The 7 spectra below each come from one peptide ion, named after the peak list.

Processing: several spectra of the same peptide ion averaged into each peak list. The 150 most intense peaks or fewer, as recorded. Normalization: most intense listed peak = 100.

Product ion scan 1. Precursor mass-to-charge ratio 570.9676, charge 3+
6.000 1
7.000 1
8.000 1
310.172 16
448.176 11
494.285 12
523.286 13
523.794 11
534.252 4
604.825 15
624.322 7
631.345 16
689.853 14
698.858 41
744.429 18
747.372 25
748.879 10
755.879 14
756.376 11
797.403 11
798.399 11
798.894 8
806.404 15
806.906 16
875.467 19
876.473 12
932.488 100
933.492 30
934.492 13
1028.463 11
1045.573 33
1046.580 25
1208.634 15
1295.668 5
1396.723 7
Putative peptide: VTNTSYLGMLHALYK (confidence 99%)
Residues the ladder does not order: A12-L13, Y14-K15
Assignments:
y2	310.172
y4	494.285
y9²⁺	523.286
y9²⁺ 13C	523.794
y10²⁺	604.825
y5	631.345
y12-H2O²⁺	689.853
y12²⁺	698.858
y6	744.429
y13-NH3²⁺	747.372
y13²⁺	755.879
y13²⁺ 13C	756.376
y14-H2O²⁺	797.403
y14²⁺	806.404
y14²⁺ 13C	806.906
y7	875.467
y7 13C	876.473
y8	932.488
y8 13C	933.492
y8 13C2	934.492
y9	1045.573
y9 13C	1046.580
y10	1208.634
y11	1295.668
y12	1396.723

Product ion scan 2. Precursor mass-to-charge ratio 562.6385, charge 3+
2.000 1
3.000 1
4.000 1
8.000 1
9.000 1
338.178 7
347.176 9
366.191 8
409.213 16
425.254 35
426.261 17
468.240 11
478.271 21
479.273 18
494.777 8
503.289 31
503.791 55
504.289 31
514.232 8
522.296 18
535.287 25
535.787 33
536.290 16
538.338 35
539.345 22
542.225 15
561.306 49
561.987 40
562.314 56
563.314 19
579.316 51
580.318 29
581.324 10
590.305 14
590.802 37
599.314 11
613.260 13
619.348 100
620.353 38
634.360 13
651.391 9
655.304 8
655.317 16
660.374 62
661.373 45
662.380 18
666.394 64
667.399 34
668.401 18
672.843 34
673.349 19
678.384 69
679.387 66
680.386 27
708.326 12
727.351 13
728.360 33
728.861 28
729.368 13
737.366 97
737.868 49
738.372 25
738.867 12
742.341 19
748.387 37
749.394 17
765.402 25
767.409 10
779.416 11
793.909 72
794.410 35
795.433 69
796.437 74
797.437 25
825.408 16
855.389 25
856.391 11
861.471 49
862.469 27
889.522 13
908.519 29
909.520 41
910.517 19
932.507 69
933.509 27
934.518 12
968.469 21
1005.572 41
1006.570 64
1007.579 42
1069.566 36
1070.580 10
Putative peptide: VLEFQHALEPLAYR (confidence 99%)
Residues the ladder does not order: Y13-R14
Assignments:
y2	338.178
y3	409.213
y4-H2O	504.289
y4	522.296
y9²⁺	535.287
y9²⁺ 13C	535.787
y9²⁺ 13C2	536.290
int(EFQH)	542.225
y10-H2O²⁺	590.305
y10-NH3²⁺	590.802
y10²⁺	599.314
y5	619.348
y5 13C	620.353
y11²⁺	672.843
y11²⁺ 13C	673.349
y12-H2O²⁺	728.360
y12-H2O²⁺ 13C	728.861
y12-H2O²⁺ 13C2	729.368
y12²⁺	737.366
y12²⁺ 13C	737.868
y12²⁺ 13C2	738.372
y12²⁺ 13C3	738.867
y6	748.387
y6 13C	749.394
y13²⁺	793.909
y13²⁺ 13C	794.410
b7	825.408
y7	861.471
y7 13C	862.469
y8	932.507
y8 13C	933.509
y8 13C2	934.518
y9	1069.566
y9 13C	1070.580

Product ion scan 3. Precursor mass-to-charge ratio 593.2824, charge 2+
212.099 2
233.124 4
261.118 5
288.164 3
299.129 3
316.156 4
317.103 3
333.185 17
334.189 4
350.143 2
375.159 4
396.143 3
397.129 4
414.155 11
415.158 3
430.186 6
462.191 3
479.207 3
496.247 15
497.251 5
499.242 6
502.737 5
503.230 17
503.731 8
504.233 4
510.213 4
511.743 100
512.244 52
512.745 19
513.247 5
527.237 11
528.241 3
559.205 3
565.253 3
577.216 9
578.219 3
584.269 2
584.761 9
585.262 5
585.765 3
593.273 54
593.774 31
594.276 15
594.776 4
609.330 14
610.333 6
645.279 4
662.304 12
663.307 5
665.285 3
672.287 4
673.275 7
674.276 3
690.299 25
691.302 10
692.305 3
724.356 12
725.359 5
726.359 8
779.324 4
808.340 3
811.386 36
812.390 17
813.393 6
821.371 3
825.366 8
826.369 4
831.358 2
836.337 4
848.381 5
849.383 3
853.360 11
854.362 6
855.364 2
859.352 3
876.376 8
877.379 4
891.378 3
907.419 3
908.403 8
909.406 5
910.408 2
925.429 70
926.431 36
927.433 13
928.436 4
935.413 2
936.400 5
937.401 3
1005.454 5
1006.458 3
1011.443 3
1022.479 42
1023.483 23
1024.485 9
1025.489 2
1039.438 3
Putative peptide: YPNSDLYWK (confidence 99%)
From protein: Sucrose synthase 2 (SUS1, P49036)
Protein positions: 448-456
Residues the ladder does not order: none
Assignments:
int(PN)	212.099
a2	233.124
b2	261.118
int(PNS)	299.129
int(NSD)	317.103
y2	333.185
y2 13C	334.189
int(YW)	350.143
b3	375.159
int(PNSD)	414.155
int(PNSD) 13C	415.158
int(NSDL)	430.186
b4	462.191
int(SDLY)	479.207
y3	496.247
y3 13C	497.251
y8-H2O²⁺	502.737
y8-NH3²⁺	503.230
y8-NH3²⁺ 13C	503.731
y8-NH3²⁺ 13C2	504.233
y8²⁺	511.743
y8²⁺ 13C	512.244
y8²⁺ 13C2	512.745
y8²⁺ 13C3	513.247
int(PNSDL)	527.237
int(PNSDL) 13C	528.241
b5-H2O	559.205
b5	577.216
b5 13C	578.219
p-H2O²⁺	584.269
p-NH3²⁺	584.761
p-NH3²⁺ 13C	585.262
p-NH3²⁺ 13C2	585.765
p²⁺	593.273
p²⁺ 13C	593.774
p²⁺ 13C2	594.276
p²⁺ 13C3	594.776
y4	609.330
y4 13C	610.333
a6	662.304
a6 13C	663.307
b6-H2O	672.287
b6-NH3	673.275
b6-NH3 13C	674.276
b6	690.299
b6 13C	691.302
b6 13C2	692.305
y5	724.356
y5 13C	725.359
y6	811.386
y6 13C	812.390
y6 13C2	813.393
a7	825.366
a7 13C	826.369
b7-NH3	836.337
b7	853.360
b7 13C	854.362
b7 13C2	855.364
y7-H2O	907.419
y7-NH3	908.403
y7-NH3 13C	909.406
y7-NH3 13C2	910.408
y7	925.429
y7 13C	926.431
y7 13C2	927.433
y7 13C3	928.436
y8-NH3	1005.454
y8-NH3 13C	1006.458
a8	1011.443
y8	1022.479
y8 13C	1023.483
y8 13C2	1024.485
y8 13C3	1025.489
b8	1039.438

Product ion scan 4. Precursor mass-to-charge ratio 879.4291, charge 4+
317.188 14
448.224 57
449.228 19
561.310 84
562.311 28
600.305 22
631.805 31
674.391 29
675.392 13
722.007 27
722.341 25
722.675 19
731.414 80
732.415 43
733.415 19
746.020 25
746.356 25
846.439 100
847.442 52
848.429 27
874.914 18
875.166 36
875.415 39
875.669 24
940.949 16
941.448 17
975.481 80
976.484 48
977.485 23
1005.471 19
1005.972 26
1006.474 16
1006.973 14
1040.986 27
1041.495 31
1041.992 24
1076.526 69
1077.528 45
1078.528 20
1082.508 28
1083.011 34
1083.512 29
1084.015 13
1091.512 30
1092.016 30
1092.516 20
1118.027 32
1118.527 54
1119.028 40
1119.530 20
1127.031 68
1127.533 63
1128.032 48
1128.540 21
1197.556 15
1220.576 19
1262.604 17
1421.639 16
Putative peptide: YHSLVIEQETFPHDALEATAWTEDGLIMAAR (confidence 90%)
Residues the ladder does not order: Y1-V5, I6-L16, A29-R31
Assignments:
y3	317.188
y4	448.224
y4 13C	449.228
y5	561.310
y5 13C	562.311
b5	600.305
y11²⁺	631.805
y6	674.391
y6 13C	675.392
y7	731.414
y7 13C	732.415
y7 13C2	733.415
y8	846.439
y8 13C	847.442
p-H2O⁴⁺	874.914
p-NH3⁴⁺	875.166
p-NH3⁴⁺ 13C	875.415
p-NH3⁴⁺ 13C2	875.669
b16²⁺	940.949
b16²⁺ 13C	941.448
y9	975.481
y9 13C	976.484
y9 13C2	977.485
b17²⁺	1005.471
b17²⁺ 13C	1005.972
b17²⁺ 13C2	1006.474
b17²⁺ 13C3	1006.973
b18²⁺	1040.986
b18²⁺ 13C	1041.495
b18²⁺ 13C2	1041.992
y10	1076.526
y10 13C	1077.528
y10 13C2	1078.528
b9-NH3	1082.508
b9-NH3 13C	1083.512
b19²⁺	1091.512
b19²⁺ 13C	1092.016
b19²⁺ 13C2	1092.516
b20-H2O²⁺	1118.027
b20-H2O²⁺ 13C	1118.527
b20-H2O²⁺ 13C2	1119.028
b20-H2O²⁺ 13C3	1119.530
b20²⁺	1127.031
b20²⁺ 13C	1127.533
b20²⁺ 13C2	1128.032
b20²⁺ 13C3	1128.540
y11	1262.604

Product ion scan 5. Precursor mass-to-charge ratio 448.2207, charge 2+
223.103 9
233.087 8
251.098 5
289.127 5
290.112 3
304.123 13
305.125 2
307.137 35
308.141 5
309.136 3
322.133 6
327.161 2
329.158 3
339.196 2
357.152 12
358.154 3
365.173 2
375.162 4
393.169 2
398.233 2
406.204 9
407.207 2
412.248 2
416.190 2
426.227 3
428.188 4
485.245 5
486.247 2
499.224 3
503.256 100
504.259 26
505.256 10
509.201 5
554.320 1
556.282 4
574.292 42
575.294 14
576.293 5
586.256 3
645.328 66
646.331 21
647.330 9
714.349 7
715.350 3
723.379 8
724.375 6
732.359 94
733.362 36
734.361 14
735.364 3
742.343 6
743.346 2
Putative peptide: YSAAPVC[+57.0215]K (confidence 99%)
From protein: Caffeic acid 3-O-methyltransferase (COMT, Q06509)
Protein positions: 107-114
Residues the ladder does not order: C7-K8
Assignments:
a2	223.103
b2-H2O	233.087
b2	251.098
y2-H2O	289.127
y2-NH3	290.112
b3-H2O	304.123
b3-H2O 13C	305.125
y2	307.137
y2 13C	308.141
b3	322.133
int(SAAP)	327.161
int(AAPV)	339.196
int(PVC[+57.0215])	357.152
int(PVC[+57.0215]) 13C	358.154
a4	365.173
b4-H2O	375.162
b4	393.169
y3	406.204
y3 13C	407.207
int(APVC[+57.0215])	428.188
y4-H2O	485.245
y4-H2O 13C	486.247
y4	503.256
y4 13C	504.259
y4 13C2	505.256
y5	574.292
y5 13C	575.294
y5 13C2	576.293
y6	645.328
y6 13C	646.331
y6 13C2	647.330
y7-H2O	714.349
y7-H2O 13C	715.350
y7	732.359
y7 13C	733.362
y7 13C2	734.361
y7 13C3	735.364

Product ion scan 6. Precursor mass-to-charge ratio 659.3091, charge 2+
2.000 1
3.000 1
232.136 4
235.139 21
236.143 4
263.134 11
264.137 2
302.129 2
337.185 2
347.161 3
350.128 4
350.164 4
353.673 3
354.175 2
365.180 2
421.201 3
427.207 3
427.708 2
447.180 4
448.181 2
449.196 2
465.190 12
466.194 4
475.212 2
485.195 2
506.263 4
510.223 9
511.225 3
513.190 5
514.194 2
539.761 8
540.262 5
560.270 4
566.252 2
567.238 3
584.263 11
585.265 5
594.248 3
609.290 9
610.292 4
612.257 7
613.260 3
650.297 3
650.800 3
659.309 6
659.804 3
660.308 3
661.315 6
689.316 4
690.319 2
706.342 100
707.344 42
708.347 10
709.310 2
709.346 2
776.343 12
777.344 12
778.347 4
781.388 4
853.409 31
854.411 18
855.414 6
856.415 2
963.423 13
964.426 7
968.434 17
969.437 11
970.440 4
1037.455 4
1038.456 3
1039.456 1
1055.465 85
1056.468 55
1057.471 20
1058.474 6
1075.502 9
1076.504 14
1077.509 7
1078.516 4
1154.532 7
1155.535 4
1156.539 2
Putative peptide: YVSDFPVYDGR (confidence 99%)
Residues the ladder does not order: G10-R11
Assignments:
y2	232.136
a2	235.139
a2 13C	236.143
b2	263.134
b2 13C	264.137
int(VSD)	302.129
y3	347.161
int(SDF)	350.128
b3	350.164
y6²⁺	353.673
y6²⁺ 13C	354.175
y7²⁺	427.207
y7²⁺ 13C	427.708
b4-H2O	447.180
b4-H2O 13C	448.181
int(VSDF)	449.196
b4	465.190
b4 13C	466.194
int(PVYD)	475.212
y4	510.223
y4 13C	511.225
a5	584.263
a5 13C	585.265
b5-H2O	594.248
y5	609.290
y5 13C	610.292
b5	612.257
b5 13C	613.260
p-H2O²⁺	650.297
p-H2O²⁺ 13C	650.800
y6-NH3	689.316
y6-NH3 13C	690.319
y6	706.342
y6 13C	707.344
y6 13C2	708.347
b6	709.310
y6 13C3	709.346
y7	853.409
y7 13C	854.411
y7 13C2	855.414
y7 13C3	856.415
y8	968.434
y8 13C	969.437
y8 13C2	970.440
y9-H2O	1037.455
y9-H2O 13C	1038.456
y9-H2O 13C2	1039.456
y9	1055.465
y9 13C	1056.468
y9 13C2	1057.471
y9 13C3	1058.474
y10	1154.532
y10 13C	1155.535
y10 13C2	1156.539

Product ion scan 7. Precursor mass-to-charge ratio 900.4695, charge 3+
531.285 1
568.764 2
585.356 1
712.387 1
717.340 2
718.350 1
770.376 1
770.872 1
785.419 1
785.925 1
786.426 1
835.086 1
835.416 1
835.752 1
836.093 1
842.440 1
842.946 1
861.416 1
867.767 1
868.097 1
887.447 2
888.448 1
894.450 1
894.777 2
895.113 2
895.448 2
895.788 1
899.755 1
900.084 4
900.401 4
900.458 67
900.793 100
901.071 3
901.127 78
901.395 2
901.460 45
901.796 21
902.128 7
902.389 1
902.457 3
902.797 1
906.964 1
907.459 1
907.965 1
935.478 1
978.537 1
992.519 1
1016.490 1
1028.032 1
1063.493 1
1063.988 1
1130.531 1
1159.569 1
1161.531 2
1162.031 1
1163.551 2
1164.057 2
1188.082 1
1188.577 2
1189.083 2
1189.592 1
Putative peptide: VPKPWQNKPLSFFNEGLADELNR (confidence 90%)
Residues the ladder does not order: V1-P2, P4-K8, P9-F13, A18-D19, E20-R23
Assignments:
y4	531.285
y6	717.340
y6 13C	718.350
b13²⁺	785.419
b13²⁺ 13C	785.925
b13²⁺ 13C2	786.426
y21³⁺	835.086
y21³⁺ 13C	835.416
y21³⁺ 13C2	835.752
y21³⁺ 13C3	836.093
b14²⁺	842.440
b14²⁺ 13C	842.946
y15²⁺	861.416
y8	887.447
y8 13C	888.448
p-H2O³⁺	894.450
p-NH3³⁺	894.777
p-NH3³⁺ 13C	895.113
p-NH3³⁺ 13C2	895.448
p-NH3³⁺ 13C3	895.788
p³⁺	900.458
p³⁺ 13C	900.793
p³⁺ 13C2	901.127
p³⁺ 13C3	901.460
b15²⁺	906.964
b15²⁺ 13C	907.459
b15²⁺ 13C2	907.965
b16²⁺	935.478
b8	978.537
y9	1016.490
y10	1130.531
y20²⁺	1188.082
y20²⁺ 13C	1188.577
y20²⁺ 13C2	1189.083
y20²⁺ 13C3	1189.592

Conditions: The origin of the sample is Zea mays. How were the ions fragmented? By CID.